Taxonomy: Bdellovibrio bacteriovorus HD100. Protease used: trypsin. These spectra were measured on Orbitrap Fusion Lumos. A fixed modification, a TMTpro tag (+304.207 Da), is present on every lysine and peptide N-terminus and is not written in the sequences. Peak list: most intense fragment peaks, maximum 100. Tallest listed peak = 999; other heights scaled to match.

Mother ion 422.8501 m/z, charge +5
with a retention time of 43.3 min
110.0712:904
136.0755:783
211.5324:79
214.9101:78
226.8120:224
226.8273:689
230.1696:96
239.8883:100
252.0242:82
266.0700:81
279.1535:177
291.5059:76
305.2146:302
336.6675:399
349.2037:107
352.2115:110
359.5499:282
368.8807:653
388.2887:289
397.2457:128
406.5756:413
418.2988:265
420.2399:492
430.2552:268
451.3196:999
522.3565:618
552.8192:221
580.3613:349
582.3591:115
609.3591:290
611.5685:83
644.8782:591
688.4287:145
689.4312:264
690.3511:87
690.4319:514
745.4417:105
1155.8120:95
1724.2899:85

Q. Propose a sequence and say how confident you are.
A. DHDKLAHYAK
Confidence: 99%

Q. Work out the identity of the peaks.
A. 451.3196 = y1 +K | 522.3565 = y2 +A | 420.2399 = b1 +D | 279.1535 = b2²⁺ +H | 336.6675 = b3²⁺ +D | 552.8192 = b4²⁺ +K | 368.8807 = b4³⁺ | 609.3591 = b5²⁺ +L | 406.5756 = b5³⁺ | 644.8782 = b6²⁺ +A | 430.2552 = b6³⁺ | 110.0712 = imm H | 136.0755 = imm Y | 305.2146 = whole tag